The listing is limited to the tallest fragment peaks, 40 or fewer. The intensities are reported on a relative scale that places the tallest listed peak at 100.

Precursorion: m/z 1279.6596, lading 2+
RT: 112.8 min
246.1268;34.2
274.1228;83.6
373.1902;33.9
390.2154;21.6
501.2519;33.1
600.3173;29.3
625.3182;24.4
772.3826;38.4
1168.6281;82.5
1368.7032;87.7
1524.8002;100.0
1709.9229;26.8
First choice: C[+57.0215]IVQVSYAIGVAEPLSVFVDTYK
Estimated confidence: 0.90
Mods: carbamidomethylation on C1
Formula: C118H184N26O35S
Theoretical neutral mass: 2557.3138 Da
Precursor error: -3.6 ppm
Observed mass: 2557.305 Da
Stretches of unproven order: C1-I2, S6-I9, G10-V11, A12-E13, P14-V17, V19-K23
Ions assigned:
246.1268  a2
274.1228  b2
373.1902  b3
501.2519  b4
600.3173  b5
625.3182  y5
772.3826  y6
1168.6281  y10
1368.7032  y12
1524.8002  y14

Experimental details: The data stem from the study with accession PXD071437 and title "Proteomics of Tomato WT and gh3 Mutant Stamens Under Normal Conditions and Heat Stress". organism=Solanum lycopersicum. Sample details: strain: Micro-Tom; material: stamens from 10 mm floral buds. Proteolytic enzyme: trypsin. The mass spectrometer was Q Exactive.